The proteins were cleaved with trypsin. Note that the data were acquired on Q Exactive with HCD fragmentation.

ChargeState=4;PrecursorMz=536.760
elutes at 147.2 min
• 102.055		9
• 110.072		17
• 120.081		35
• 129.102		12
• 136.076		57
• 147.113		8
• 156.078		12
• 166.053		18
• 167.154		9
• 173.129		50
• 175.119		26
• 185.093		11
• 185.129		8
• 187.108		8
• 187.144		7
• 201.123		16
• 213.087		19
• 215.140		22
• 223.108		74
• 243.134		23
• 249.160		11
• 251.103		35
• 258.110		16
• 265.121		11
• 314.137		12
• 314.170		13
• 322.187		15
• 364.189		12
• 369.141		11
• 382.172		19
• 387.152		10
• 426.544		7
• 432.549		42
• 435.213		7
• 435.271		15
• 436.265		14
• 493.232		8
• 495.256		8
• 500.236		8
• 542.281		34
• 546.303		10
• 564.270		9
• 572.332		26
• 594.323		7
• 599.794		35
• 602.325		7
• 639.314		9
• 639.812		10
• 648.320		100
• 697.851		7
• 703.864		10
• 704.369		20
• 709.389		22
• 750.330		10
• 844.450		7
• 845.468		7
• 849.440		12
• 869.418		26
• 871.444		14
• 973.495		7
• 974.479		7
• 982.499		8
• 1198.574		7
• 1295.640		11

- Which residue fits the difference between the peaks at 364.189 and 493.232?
  Difference 129.043, in line with glutamate (E) (residue mass 129.043).

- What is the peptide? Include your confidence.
  1. SYLEAADVPDTLC(+57.02)HHLFR (confident, 99%)

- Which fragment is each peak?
  648.320 (y10++), 223.108 (a2), 136.076 (immonium Y), 432.549 (y10+++), 599.794 (y9++), 120.081 (immonium F), 251.103 (b2), 542.281 (y8++), 175.119 (y1), 572.332 (y4), 869.418 (y6), 243.134 (internal LE), 215.140 (internal TL), 709.389 (y5), 213.087 (internal PD), 110.072 (immonium H), 258.110 (internal AAD), 322.187 (y2), 435.271 (y3), 314.170 (internal LEA), 314.137 (internal PDT), 364.189 (b3), 185.093 (internal PD-CO), 1295.640 (y10), 639.812 (y10-NH3++), 750.330 (b7), 387.152 (internal EAAD), 102.055 (immonium E), 639.314 (y10-H2O++), 564.270 (b5), 982.499 (y7), 493.232 (b4), 435.213 (y6++), 697.851 (y11++), 187.144 (internal TL-CO), 1198.574 (y9)

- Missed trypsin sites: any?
  Missed sites: 0.